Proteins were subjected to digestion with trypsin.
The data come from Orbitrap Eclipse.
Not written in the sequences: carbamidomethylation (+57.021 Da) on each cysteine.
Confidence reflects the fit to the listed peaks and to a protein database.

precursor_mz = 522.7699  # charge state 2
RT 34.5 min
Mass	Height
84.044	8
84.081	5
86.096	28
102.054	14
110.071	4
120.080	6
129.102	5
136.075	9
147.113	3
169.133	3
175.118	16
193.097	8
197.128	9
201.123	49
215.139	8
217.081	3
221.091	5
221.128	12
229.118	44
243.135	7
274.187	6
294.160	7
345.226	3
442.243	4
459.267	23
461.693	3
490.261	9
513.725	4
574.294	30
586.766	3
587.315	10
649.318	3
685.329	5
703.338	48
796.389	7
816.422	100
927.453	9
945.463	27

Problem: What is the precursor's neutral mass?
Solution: From (m/z − 1.00728) × 2 we get 1043.525 Da.

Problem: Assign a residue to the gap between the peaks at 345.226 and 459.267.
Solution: The peaks are 114.041 apart, matching asparagine (N) with residue mass 114.043.

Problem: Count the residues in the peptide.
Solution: A total of 9 residues.

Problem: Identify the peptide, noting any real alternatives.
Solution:
1. VELEDNGLR: 99%

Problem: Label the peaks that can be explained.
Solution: Imm-E-H2O (84.044); Imm-L/I (86.096); Imm-E (102.054); y1+ (175.118); a2+ (201.123); int EL-CO (215.139); b2+ (229.118); int EL (243.135); y3+ (345.226); y4-NH3+ (442.243); y4+ (459.267); y5+ (574.294); y6-H2O+ (685.329); y6+ (703.338); y7+ (816.422); y8-H2O+ (927.453); y8+ (945.463)

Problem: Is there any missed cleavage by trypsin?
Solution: Missed sites: 0.

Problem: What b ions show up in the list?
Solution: b2.

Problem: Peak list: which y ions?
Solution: y1, y3, y4, y5, y6, y7 and y8.

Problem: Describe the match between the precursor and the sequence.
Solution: That is an error of +0.5 ppm, since the calculated m/z is 522.7696.